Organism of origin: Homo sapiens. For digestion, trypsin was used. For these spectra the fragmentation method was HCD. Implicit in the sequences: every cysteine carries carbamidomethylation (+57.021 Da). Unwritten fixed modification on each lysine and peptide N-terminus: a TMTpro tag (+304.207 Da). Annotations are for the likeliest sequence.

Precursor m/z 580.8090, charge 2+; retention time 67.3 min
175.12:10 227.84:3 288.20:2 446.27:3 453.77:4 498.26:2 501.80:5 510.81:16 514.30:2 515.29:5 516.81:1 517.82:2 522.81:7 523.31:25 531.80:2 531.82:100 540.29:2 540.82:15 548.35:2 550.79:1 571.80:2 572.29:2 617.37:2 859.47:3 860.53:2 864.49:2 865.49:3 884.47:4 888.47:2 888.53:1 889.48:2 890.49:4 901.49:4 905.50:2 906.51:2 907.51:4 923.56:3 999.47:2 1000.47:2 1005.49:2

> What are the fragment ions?
175.12 y1, 288.20 y2, 446.27 y4, 515.29 y5-H3PO4, 531.82 p-H3PO4++, 548.35 b2, 571.80 p-H2O++, 572.29 p-NH3++, 617.37 b3-H3PO4, 888.53 b6-H3PO4

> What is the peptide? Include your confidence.
SRS[Phospho]ASLR
How sure: 90%

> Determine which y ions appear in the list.
y1, y2 and y4.